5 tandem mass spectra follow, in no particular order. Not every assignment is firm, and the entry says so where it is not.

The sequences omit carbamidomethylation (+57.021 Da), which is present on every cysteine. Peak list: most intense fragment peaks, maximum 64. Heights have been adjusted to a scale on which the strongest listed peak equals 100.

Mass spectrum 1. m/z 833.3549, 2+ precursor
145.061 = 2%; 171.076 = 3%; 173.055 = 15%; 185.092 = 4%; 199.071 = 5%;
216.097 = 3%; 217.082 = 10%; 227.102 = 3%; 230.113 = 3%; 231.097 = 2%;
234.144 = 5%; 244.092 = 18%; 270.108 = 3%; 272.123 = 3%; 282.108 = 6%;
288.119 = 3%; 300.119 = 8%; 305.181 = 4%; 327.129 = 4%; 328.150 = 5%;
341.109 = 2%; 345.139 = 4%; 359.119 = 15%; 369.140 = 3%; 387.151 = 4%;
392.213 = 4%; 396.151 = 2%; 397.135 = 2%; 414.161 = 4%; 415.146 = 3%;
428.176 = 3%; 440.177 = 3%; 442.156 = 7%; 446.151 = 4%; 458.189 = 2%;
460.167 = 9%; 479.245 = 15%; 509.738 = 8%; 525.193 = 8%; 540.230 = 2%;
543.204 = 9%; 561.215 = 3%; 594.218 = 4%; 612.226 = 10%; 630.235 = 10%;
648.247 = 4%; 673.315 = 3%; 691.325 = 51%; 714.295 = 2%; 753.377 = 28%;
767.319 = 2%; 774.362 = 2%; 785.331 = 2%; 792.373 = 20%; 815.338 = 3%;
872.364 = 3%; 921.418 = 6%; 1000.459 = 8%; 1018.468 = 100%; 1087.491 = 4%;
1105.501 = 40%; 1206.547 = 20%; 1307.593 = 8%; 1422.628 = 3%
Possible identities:
- DGADTTSPETPDSSASK 0.99
Molecular formula: C65H104N18O33
Protein's organism: Homo sapiens
Termini: one end was not made by the enzyme
Interpreted peaks:
145.061 a2+
173.055 b2+
185.092 internal SP
199.071 internal DT-H2O
216.097 a3+
217.082 internal DT
227.102 internal PE
231.097 internal ET
234.144 y2+
244.092 b3+
270.108 internal ADT-H2O
282.108 internal PDS-H2O
288.119 internal ADT
300.119 internal PDS
305.181 y3+
328.150 internal PET
341.109 b4-H2O+
345.139 internal GADT
359.119 b4+
387.151 internal PDSS
392.213 y4+
442.156 b5-H2O+
458.189 internal PDSSA
460.167 b5+
479.245 y5+
509.738 y10++
540.230 internal PETPD
543.204 b6-H2O+
561.215 b6+
630.235 b7-H2O+
648.247 b7+
673.315 y7-H2O+
691.325 y7+
774.362 y8-H2O+
792.373 y8+
921.418 y9+
1000.459 y10-H2O+
1018.468 y10+
1087.491 y11-H2O+
1105.501 y11+
1206.547 y12+
1307.593 y13+
1422.628 y14+

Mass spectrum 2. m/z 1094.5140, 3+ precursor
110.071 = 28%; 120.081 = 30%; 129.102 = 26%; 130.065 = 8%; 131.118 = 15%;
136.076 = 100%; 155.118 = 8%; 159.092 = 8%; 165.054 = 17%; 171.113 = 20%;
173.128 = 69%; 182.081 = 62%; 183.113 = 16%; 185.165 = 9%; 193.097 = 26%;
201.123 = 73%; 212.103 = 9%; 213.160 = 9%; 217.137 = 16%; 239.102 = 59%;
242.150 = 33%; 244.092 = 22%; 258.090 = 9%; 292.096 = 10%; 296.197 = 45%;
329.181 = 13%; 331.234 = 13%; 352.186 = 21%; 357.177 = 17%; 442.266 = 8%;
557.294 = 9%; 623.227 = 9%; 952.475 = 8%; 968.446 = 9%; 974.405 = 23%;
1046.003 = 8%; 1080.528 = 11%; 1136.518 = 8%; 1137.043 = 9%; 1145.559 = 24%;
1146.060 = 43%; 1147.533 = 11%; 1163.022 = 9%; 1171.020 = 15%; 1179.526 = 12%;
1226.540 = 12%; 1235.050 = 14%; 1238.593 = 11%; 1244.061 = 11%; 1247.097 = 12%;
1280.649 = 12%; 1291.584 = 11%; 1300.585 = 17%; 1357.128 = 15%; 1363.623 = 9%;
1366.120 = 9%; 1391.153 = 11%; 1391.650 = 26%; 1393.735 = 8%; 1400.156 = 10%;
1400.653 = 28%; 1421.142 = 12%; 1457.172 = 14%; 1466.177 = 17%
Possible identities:
- SLLQDAAIEEVEMEDFDANIEEQKEEKK isolated at M+1 0.55
Interpreted peaks:
120.081 imm. F
129.102 y1-H2O+
173.128 a2+
183.113 b2-H2O+
201.123 b2+
296.197 b3-H2O+
357.177 internal LQD
442.266 b4+
557.294 b5+
1226.540 y20-NH3++
1235.050 y20++
1291.584 y21++
1366.120 b24-NH3++

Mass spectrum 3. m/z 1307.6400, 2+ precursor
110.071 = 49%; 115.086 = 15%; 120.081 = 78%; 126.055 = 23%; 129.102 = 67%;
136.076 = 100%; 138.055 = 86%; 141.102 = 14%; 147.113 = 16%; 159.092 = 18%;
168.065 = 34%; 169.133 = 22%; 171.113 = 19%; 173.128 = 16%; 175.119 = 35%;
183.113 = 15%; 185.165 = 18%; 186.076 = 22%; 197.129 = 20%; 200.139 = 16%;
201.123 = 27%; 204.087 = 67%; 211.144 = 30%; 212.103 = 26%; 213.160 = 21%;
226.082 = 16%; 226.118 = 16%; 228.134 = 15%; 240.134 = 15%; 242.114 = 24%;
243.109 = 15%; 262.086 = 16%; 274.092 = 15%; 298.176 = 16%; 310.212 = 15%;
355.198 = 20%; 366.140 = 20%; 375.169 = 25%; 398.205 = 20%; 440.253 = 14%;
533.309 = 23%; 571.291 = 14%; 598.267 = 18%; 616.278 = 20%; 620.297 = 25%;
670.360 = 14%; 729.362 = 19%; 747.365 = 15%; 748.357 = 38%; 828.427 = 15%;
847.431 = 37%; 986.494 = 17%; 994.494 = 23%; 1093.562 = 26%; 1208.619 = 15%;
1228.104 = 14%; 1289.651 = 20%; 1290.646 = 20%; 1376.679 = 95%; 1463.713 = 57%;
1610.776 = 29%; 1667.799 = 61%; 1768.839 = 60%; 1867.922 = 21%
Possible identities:
- SATITCLVTGFSPADVFVQWMQR 0.99
Molecular formula: C117H180N30O34S2
Termini: one end was not made by the enzyme
Interpreted peaks:
120.081 imm. F
159.092 imm. W
173.128 internal VT-CO
175.119 y1+
183.113 internal VT-H2O
185.165 internal LV-CO
200.139 internal VQ-CO
201.123 internal VT
213.160 internal LV
228.134 internal VQ
242.114 b3-H2O+
262.086 internal TC
355.198 b4-H2O+
375.169 internal ITC
616.278 b6-H2O+
620.297 y4+
729.362 b7-H2O+
747.365 b7+
748.357 y5+
828.427 b8-H2O+
847.431 y6+
986.494 b10-H2O+
994.494 y7+
1093.562 y8+
1376.679 y11+
1463.713 y12+
1610.776 y13+
1667.799 y14+
1768.839 y15+
1867.922 y16+

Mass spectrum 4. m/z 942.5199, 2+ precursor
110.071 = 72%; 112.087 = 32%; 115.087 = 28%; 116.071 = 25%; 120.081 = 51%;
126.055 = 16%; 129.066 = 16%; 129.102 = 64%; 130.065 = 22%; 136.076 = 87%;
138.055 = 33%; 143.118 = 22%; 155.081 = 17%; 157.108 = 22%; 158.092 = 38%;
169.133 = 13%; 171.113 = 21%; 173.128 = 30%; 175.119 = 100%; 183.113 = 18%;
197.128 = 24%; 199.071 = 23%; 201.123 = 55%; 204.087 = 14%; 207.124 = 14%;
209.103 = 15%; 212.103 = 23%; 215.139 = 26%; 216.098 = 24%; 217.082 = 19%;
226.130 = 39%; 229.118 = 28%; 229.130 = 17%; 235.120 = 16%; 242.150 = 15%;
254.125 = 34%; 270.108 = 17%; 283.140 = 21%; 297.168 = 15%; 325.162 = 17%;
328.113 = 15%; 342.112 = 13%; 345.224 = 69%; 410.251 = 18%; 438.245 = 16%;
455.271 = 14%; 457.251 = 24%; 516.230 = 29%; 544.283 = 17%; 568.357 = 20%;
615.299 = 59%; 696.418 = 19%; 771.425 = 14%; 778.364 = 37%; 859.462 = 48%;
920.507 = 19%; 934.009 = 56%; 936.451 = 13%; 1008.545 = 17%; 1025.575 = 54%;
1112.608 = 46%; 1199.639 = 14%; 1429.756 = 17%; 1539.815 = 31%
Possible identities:
- RNALLQLTDSQIADVAR 0.90
Molecular formula: C79H138N26O27
Protein's organism: Homo sapiens
Termini: one end was not made by the enzyme
Interpreted peaks:
112.087 imm. R-NH3
157.108 y1-H2O+
158.092 y1-NH3+
175.119 y1+
229.130 y2-NH3+
254.125 b2-NH3+
325.162 b3-NH3+
345.224 y3+
438.245 b4-NH3+
455.271 b4+
568.357 b5+
696.418 b6+
859.462 y8+
934.009 p-NH3++
1008.545 b9-NH3+
1025.575 b9+
1112.608 b10+
1429.756 y13+
1539.815 b14+

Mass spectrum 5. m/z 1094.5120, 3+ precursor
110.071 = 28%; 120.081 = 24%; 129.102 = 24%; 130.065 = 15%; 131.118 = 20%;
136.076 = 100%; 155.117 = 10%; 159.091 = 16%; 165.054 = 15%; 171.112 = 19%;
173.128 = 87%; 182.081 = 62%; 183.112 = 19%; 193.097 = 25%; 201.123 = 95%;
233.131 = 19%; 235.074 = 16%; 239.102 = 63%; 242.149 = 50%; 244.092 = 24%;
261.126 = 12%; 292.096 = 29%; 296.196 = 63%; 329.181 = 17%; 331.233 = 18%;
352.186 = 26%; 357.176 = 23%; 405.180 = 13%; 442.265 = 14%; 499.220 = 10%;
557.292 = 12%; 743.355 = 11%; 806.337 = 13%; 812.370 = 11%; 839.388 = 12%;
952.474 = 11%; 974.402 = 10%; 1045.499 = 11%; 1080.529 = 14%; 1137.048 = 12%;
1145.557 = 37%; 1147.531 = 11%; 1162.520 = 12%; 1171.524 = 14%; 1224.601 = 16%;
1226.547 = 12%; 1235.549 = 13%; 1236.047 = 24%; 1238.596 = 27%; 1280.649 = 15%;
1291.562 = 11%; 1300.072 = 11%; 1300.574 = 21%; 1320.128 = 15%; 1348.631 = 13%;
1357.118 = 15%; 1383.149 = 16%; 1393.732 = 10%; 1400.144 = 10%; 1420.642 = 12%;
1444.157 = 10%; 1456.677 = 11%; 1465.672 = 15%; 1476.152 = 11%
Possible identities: none found

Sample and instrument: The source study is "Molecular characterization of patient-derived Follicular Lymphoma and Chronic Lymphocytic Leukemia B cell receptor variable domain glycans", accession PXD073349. Sampled organism(s): Homo sapiens. The study characterises N-glycans occupying variable domain glycosylation sites of B cell receptors from patient-derived follicular lymphoma tumours, with chronic lymphocytic leukemia B cell clones as comparators. Immunoglobulins (IgG and IgM BCRs) were separated on gels and bands were digested and analysed by glycopeptide LC-MS; molecular dynamics relates glycan processing to site accessibility. The enzyme used for digestion was trypsin. The instrument in this experiment was Orbitrap Exploris 480.